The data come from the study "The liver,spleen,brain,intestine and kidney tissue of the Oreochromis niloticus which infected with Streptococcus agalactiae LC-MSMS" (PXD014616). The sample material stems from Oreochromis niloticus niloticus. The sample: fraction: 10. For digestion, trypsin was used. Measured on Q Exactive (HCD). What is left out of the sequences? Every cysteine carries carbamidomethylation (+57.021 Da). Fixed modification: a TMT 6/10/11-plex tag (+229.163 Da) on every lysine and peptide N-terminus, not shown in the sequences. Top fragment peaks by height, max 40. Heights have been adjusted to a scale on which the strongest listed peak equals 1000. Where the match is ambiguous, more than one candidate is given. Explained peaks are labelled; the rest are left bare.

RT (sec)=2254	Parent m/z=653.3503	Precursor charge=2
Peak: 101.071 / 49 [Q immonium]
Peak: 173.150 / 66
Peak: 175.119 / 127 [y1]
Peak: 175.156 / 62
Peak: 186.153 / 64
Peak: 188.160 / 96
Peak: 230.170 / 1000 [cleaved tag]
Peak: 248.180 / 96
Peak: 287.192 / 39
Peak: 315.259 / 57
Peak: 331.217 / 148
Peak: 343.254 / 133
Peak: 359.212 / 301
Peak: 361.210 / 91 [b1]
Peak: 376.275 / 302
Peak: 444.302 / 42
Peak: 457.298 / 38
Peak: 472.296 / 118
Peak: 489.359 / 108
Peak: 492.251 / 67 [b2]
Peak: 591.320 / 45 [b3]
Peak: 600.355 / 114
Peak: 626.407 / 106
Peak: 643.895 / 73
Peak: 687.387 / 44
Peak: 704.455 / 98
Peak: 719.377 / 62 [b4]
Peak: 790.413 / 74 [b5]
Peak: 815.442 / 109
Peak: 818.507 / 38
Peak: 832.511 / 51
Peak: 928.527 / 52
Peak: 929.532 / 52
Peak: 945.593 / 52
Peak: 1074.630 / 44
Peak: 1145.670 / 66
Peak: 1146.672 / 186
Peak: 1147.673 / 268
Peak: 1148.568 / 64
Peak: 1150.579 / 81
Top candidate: MMVQAVNQR (90%)
Modifications: only the fixed ones
Monoisotopic mass: 1304.6896 Da
Mass error: -2.7 ppm
From protein: Palladin (PALLD, A0A669DJK7)
Organism: Oreochromis niloticus
Neutral mass: 1304.686 Da
Order taken from the database: V6-Q8